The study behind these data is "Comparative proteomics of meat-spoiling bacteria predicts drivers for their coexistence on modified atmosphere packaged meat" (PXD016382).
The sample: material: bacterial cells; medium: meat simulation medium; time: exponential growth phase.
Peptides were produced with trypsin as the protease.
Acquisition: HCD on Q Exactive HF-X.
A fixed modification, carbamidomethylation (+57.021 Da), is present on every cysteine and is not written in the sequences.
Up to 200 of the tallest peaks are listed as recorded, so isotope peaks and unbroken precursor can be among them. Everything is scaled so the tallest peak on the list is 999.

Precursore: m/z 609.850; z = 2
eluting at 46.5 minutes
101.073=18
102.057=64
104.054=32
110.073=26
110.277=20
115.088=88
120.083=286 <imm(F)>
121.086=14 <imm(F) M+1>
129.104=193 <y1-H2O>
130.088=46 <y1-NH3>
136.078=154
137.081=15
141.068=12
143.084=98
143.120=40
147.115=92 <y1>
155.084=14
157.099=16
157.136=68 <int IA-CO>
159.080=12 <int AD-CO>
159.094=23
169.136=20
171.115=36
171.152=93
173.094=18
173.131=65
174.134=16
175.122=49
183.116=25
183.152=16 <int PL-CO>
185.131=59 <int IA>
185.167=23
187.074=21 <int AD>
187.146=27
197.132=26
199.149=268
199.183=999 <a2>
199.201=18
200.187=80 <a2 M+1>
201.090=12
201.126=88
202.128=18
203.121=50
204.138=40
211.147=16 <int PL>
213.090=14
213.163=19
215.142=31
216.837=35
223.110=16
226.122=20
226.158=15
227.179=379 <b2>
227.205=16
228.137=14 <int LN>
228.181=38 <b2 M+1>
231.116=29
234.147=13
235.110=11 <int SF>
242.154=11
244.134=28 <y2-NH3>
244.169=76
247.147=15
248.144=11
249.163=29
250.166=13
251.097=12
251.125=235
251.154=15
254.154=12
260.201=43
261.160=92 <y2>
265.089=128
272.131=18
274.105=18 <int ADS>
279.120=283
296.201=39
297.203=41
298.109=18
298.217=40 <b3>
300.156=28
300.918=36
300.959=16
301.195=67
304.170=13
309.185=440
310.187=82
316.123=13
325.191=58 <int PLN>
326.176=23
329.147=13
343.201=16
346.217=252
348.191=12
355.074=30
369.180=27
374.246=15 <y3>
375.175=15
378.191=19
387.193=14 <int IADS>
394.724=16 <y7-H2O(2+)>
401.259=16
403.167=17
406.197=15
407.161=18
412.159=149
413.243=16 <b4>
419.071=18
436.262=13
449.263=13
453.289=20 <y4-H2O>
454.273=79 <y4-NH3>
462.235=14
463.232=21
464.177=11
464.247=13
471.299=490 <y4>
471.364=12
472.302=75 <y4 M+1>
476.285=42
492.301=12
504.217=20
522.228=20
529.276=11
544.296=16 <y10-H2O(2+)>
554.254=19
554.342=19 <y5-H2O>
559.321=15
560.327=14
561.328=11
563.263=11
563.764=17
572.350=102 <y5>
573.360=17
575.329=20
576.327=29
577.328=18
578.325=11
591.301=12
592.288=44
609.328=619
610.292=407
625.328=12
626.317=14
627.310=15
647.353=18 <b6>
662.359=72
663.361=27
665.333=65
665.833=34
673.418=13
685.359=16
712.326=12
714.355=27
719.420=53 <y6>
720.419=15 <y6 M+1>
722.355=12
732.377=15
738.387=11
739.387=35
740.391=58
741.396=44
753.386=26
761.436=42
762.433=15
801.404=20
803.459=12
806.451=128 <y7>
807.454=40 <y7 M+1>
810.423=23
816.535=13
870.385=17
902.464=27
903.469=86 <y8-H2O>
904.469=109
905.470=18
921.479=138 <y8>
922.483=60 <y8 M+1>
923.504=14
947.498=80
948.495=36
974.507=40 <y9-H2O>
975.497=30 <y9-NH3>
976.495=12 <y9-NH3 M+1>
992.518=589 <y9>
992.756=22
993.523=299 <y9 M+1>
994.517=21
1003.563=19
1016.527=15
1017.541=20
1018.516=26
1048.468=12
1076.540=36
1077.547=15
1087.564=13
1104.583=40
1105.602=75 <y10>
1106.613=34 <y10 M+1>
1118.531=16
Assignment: IIADSFTPLNK
Confidence: firm, 99%
PTMs: none
Calculated monoisotopic mass: 1217.6656 Da
Share of listed intensity explained: 43%
From protein: L-lactate dehydrogenase (ldhL, A0A2X0QLU9)
Position in protein: 307-317
Order taken from the database: none
Another precursor seems to contribute: AAEGEVWTDLK/2 at m/z 609.81, with b2 = 143.084; y2 = 260.201; b3 = 272.131; y5 = 662.359; y8 = 947.498; y9 = 1076.540